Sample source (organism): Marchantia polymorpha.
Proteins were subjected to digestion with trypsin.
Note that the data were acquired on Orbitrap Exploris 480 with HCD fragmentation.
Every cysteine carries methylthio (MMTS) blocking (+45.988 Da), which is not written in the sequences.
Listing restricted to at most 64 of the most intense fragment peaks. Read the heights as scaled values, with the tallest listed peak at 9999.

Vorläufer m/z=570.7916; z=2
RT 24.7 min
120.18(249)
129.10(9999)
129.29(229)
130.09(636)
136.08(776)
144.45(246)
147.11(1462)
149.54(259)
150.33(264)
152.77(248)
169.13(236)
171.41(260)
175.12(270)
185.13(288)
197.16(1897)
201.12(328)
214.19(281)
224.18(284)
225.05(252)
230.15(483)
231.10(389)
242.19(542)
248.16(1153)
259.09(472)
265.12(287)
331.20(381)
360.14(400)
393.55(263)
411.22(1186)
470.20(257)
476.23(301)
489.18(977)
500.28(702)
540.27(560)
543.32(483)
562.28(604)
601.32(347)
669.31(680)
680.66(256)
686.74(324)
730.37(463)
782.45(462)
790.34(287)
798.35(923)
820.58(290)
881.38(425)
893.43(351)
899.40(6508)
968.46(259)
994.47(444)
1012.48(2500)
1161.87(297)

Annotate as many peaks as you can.
129.10,y1-H2O
130.09,y1-NH3
136.08,immonium Y
147.11,y1
214.19,a2
224.18,b2-H2O
230.15,y2-H2O
231.10,int(TE)
242.19,b2
248.16,y2
259.09,int(EE)
265.12,int(YT)
360.14,int(TEE)
411.22,y3
489.18,int(TEEE)
540.27,y4
562.28,precursor-NH3^2
601.32,b5
669.31,y5
730.37,b6
798.35,y6
881.38,y7-H2O
893.43,b7
899.40,y7
994.47,b8
1012.48,y8

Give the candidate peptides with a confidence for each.
  KITEEEYTK (prob. 0.99)

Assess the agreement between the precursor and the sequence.
From the calculated m/z, 570.7928, an error of -2.1 ppm follows.

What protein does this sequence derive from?
5-methyltetrahydropteroyltriglutamate--homocysteine S-methyltransferase (Mp_1g04570, A0AAF6ALH6), residues 537 to 545 (other genes whose proteins hold it: 1).